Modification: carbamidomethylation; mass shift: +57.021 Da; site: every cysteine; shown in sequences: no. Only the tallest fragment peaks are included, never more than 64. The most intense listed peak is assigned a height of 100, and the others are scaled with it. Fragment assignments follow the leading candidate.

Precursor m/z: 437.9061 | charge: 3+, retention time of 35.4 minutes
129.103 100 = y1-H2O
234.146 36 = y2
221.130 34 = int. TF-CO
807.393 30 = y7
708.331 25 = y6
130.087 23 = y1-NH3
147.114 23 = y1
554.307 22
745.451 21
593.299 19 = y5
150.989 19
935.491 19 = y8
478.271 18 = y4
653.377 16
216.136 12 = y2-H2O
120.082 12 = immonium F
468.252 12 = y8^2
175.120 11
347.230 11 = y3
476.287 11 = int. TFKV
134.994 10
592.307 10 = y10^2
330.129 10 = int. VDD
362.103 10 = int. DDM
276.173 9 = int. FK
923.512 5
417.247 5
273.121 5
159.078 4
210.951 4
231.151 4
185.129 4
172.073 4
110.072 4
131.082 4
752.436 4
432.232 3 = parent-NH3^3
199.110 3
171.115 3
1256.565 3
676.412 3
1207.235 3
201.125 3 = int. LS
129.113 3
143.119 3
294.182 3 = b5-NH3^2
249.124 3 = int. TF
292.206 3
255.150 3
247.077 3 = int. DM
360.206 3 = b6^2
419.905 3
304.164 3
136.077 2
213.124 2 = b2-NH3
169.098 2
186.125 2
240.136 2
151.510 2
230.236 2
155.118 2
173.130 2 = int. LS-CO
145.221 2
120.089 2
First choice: KTFKVDDMLSK
Assignment confidence: 99%
Not ruled out: -
Formula: C58H98N14O18S
Intensity explained: 69%
Protein match: Polycomb protein SUZ12 (SUZ12, Q15022)
Residues: 130-140
Organism: Homo sapiens
Measured neutral mass: 1310.696 Da
Stretches of unproven order: T2-F3

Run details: Taxon: Homo sapiens. Proteolysis was carried out with trypsin. Dissociation method: HCD.